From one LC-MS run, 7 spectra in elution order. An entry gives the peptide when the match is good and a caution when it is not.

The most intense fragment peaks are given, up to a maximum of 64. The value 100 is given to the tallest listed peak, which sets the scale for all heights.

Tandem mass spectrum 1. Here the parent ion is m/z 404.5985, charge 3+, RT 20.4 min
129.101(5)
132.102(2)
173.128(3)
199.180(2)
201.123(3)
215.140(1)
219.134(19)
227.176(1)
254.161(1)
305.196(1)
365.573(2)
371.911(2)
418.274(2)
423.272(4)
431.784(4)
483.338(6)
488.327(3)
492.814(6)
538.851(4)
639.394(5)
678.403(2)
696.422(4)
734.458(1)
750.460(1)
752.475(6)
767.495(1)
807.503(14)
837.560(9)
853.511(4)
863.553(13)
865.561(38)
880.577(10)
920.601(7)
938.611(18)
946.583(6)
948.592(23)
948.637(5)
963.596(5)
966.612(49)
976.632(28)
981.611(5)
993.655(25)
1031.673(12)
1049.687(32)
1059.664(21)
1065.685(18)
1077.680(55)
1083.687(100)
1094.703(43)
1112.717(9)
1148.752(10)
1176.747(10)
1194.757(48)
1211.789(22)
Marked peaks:
m/z 219.134: y2 +TV
m/z 1083.687: y9
m/z 639.394: b5
m/z 767.495: b6 +K
m/z 880.577: b7 +L
m/z 993.655: b8 +I
m/z 1094.703: b9 +T
m/z 201.123: y2-18
m/z 1065.685: y9-18
m/z 750.460: b6-17
m/z 863.553: b7-17
m/z 431.784: b7-18^2+
m/z 976.632: b8-17
m/z 488.327: b8-18^2+
m/z 1077.680: b9-17
m/z 538.851: b9-18^2+
m/z 1211.789: precursor
m/z 199.180: internal LI-28
m/z 215.140: internal IT
m/z 227.176: internal LI
m/z 254.161: internal PR
m/z 752.475: internal PREKKL
Top hit: KPREKKLITV (prob. 0.99)
PTMs: none | Formula: C55H102N16O14 | Precursor error: -2.0 ppm | Intensity explained: 50% | Source protein: Interferon regulatory factor 5 (IRF5, Q13568) | Order not shown by the fragments: P2-K5

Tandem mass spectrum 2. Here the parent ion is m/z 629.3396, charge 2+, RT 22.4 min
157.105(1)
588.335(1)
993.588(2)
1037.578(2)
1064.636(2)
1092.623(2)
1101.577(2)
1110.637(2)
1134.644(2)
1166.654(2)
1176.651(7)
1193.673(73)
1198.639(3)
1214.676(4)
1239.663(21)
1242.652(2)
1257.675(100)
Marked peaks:
m/z 1101.577: y10
m/z 1092.623: b10
m/z 1037.578: y10-64
m/z 1064.636: a10
m/z 1257.675: precursor
Top hit: RPIEGRVVNAM(ox) (prob. 0.60)

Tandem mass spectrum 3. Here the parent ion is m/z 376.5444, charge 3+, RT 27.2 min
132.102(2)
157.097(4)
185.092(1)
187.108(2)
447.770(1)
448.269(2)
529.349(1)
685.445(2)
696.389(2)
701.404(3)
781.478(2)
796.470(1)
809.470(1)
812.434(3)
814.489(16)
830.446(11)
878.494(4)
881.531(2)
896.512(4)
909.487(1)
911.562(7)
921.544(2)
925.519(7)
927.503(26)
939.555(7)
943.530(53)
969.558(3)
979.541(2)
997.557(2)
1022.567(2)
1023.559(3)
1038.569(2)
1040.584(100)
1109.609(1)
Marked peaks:
m/z 132.102: y1 +L
m/z 529.349: y4 +LQR
m/z 685.445: y5 +R
m/z 814.489: y6 +E
m/z 943.530: y7 +E
m/z 1040.584: y8 +P
m/z 185.092: b2 +SP
m/z 925.519: y7-18
m/z 1022.567: y8-18
m/z 1023.559: y8-17
m/z 157.097: a2
Top hit: SPEERLQRL (prob. 0.99)
PTMs: none | Formula: C47H82N16O16 | Precursor error: +1.7 ppm | Intensity explained: 68% | Source protein: UMP-CMP kinase 2, mitochondrial (CMPK2, Q5EBM0) | Order not shown by the fragments: L6-R8

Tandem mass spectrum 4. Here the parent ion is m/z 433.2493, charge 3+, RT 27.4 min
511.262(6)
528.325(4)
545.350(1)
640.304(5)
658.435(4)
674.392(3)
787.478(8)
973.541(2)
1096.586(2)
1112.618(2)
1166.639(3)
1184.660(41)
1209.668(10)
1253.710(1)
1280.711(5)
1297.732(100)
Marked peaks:
m/z 545.350: y4
m/z 658.435: y5 +I
m/z 787.478: y6 +E
m/z 973.541: y8 +AD
m/z 511.262: b5
m/z 640.304: b6 +E
m/z 1166.639: b10
m/z 528.325: y4-17
m/z 1112.618: y9-17
m/z 1209.668: y10-17
m/z 1297.732: precursor
Top hit: APRADEITRRL (prob. 0.99)
PTMs: none | Formula: C54H96N20O17 | Precursor error: -0.1 ppm | Intensity explained: 73% | Source protein: ESF1 homolog (ESF1, Q9H501) | Order not shown by the fragments: A1-R3, A4-D5, T8-R10

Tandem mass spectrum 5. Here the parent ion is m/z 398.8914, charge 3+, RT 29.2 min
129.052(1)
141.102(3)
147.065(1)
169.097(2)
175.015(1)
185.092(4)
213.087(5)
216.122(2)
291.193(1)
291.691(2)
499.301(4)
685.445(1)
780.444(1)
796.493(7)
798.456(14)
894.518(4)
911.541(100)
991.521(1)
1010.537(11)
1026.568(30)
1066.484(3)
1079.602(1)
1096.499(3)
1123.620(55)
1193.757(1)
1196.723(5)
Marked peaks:
m/z 685.445: y5
m/z 911.541: y7 +PE
m/z 1026.568: y8 +D
m/z 1123.620: y9 +P
m/z 169.097: b2 +AP
m/z 894.518: y7-17
m/z 141.102: a2
m/z 185.092: internal PD-28
m/z 213.087: internal PD
m/z 780.444: internal PERIQR
Top hit: APDPERIQRL (prob. 0.90)
PTMs: none | Formula: C51H87N17O16 | Precursor error: +0.6 ppm | Intensity explained: 78% | Source protein: U7 snRNA-associated Sm-like protein LSm11 (LSM11, P83369) | Order not shown by the fragments: P4-E5, R6-L10

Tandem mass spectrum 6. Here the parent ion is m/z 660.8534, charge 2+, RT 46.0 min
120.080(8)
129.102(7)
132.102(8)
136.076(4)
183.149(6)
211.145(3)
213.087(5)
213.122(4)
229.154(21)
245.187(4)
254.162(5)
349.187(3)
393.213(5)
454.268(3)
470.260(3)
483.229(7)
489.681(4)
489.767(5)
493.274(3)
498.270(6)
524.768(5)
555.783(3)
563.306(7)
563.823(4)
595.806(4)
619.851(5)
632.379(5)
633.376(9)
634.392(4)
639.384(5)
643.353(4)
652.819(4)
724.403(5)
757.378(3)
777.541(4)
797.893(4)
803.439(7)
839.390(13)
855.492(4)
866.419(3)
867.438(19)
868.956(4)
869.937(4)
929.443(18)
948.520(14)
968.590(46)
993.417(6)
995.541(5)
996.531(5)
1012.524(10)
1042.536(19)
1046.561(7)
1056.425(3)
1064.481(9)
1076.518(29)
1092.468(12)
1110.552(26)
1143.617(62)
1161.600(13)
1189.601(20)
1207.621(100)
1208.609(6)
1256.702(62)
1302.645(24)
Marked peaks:
m/z 132.102: y1 +L
m/z 867.438: y7
m/z 995.541: y8 +K
m/z 498.270: y8^2+
m/z 1110.552: y9 +D
m/z 555.783: y9^2+
m/z 1207.621: y10 +P
m/z 211.145: b2 +LP
m/z 454.268: b4 +DK
m/z 1042.536: b9
m/z 1189.601: b10 +F
m/z 803.439: y7-64
m/z 489.767: y8-17^2+
m/z 1046.561: y9-64
m/z 1143.617: y10-64
m/z 595.806: y10-17^2+
m/z 493.274: b5-18
m/z 183.149: a2
m/z 120.080: Imm-F
Top hit: LPDKGRLM(ox)DFL (prob. 0.95)
PTMs: oxidation on M8 | Formula: C59H97N15O17S | Precursor error: +1.1 ppm | Intensity explained: 42% | Source protein: Regulator of MON1-CCZ1 complex (RMC1, Q96DM3) | Order not shown by the fragments: G5-D9

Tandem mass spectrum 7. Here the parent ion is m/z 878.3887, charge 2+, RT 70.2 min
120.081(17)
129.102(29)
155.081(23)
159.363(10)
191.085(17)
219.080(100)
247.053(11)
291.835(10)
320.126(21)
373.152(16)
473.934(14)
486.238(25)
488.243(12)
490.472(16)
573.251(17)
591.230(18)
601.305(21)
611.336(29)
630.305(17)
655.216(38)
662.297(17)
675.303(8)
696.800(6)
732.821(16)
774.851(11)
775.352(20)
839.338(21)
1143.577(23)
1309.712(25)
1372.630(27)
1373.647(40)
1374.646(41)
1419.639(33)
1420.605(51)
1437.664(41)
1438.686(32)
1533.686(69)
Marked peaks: none made
Top hit: no reliable match

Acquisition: Organism(s): Homo sapiens. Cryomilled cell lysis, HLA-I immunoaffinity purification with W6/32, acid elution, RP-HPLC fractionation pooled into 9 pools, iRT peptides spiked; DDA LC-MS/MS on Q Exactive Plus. The sample: strain: C1R.B*07:02; material: B-lymphoblastoid cells; genotype: transfected with HLA-B*07:02; treatment: uninfected; extract: HLA class I peptides immunopurified with W6/32 antibody; fraction: pool 3. These are peptides measured without any protease digest.